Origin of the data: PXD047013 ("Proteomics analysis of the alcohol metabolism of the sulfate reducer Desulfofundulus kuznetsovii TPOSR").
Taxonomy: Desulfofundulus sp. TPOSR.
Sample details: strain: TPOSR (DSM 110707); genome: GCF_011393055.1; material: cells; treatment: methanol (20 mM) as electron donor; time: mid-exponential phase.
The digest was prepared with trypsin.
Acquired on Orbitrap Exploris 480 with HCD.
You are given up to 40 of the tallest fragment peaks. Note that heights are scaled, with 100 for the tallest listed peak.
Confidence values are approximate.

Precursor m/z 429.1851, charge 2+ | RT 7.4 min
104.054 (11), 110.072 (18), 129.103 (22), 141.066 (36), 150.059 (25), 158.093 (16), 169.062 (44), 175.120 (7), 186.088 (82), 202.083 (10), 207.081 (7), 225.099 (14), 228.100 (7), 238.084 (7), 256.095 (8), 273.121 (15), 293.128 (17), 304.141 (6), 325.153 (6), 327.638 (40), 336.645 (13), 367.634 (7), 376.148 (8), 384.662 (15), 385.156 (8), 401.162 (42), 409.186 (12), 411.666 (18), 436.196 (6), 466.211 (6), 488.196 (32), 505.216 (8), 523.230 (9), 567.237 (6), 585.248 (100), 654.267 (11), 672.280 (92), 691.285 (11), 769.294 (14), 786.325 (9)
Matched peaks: 104.054 = immonium M, 110.072 = immonium H, 150.059 = y1+, 158.093 = a2+, 169.062 = b2-NH3+, 186.088 = b2+, 202.083 = internal-NS, 207.081 = y2+, 225.099 = internal-SH, 256.095 = b3-NH3+, 273.121 = b3+, 293.128 = y6++, 327.638 = y7-H2O++, 336.645 = y7++, 384.662 = y8-H2O++, 385.156 = y8-NH3++, 401.162 = y4+, 409.186 = internal-SPSH, 436.196 = internal-PSHGG, 488.196 = y5+, 567.237 = y6-H2O+, 585.248 = y6+, 654.267 = y7-H2O+, 672.280 = y7+, 691.285 = b8-NH3+, 769.294 = y8-NH3+, 786.325 = y8+
Proposed sequence: ANSPSHGGM
P(correct): 0.99
PTMs: none | Molecular formula: C33H52N12O13S | Calculated mass: 856.3498 Da | Error: +6.9 ppm | Explained intensity: 82% | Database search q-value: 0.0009 | Neutral mass: 856.356 Da | Peptide ends: one end was not made by the enzyme | Order taken from the database: H6-G7